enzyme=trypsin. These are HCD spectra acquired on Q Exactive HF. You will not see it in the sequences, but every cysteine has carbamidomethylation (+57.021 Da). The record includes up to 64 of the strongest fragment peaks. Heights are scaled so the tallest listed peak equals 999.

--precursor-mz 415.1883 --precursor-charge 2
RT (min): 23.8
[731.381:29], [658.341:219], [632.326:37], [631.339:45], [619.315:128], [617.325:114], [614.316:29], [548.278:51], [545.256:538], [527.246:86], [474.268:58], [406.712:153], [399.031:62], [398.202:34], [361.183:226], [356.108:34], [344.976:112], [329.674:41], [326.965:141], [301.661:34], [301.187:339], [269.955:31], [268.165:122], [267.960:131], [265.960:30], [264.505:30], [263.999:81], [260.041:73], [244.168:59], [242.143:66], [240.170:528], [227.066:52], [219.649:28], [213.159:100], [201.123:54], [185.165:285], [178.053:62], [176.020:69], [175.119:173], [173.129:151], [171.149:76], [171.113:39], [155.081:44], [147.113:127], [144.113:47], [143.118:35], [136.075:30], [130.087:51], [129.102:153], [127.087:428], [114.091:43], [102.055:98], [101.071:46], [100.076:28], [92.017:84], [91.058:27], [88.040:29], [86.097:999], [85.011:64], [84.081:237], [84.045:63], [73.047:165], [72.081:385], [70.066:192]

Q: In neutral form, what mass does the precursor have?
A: Subtract 1.00728 from the m/z and multiply the result by 2: 828.362 Da.

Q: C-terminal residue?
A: The residue is arginine (R).

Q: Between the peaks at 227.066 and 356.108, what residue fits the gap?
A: Gap: 129.042 | Match: glutamate (E) | Residue mass: 129.043

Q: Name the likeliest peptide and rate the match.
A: [Gln->pyro-Glu]-QDELGER, probability 90%

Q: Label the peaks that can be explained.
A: imm. L/I (86.097), y3 (361.183), y1 (175.119), imm. E (102.055), a1 (84.045), y4 (474.268), b2 (227.066), imm. Q (101.071), b3 (356.108), imm. D (88.040)

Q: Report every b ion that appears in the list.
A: b2 and b3.

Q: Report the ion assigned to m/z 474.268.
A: The peak at m/z 474.268 is the ion y4, which here means the last 4 residues (LGER), charge 1+.

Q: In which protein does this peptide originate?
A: Splicing factor 3B subunit 3 (SF3B3, Q15393), residues 651 to 657.

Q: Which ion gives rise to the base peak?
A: That's imm. L/I at m/z 86.097, in other words the immonium ion of leucine or isoleucine.